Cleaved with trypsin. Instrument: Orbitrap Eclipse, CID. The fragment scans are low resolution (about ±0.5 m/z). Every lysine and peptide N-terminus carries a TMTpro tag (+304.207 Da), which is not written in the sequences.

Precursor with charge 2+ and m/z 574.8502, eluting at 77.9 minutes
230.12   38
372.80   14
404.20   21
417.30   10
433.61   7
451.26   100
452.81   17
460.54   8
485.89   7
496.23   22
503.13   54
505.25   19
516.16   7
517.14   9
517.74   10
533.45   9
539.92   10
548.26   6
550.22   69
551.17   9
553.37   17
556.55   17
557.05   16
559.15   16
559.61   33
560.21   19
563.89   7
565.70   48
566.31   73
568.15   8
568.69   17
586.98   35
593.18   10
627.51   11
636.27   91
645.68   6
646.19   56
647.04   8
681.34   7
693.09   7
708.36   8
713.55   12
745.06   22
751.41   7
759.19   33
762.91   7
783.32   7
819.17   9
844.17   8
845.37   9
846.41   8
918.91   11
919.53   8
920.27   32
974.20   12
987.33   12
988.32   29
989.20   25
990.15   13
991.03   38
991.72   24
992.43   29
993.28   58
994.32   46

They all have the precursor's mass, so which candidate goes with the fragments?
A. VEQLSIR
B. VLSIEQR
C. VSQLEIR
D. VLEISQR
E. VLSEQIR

D fits best. How many b and y ions does each candidate match? 5 for A, 6 for B, 5 for C, 9 for D and 5 for E.

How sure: 90%
Ion assignments: 404.20: b(1), 503.13: y(4), 517.14: b(2), 565.70: parent-H2O++, 646.19: b(3), 647.04: b(3) iso1, 745.06: y(6), 759.19: b(4)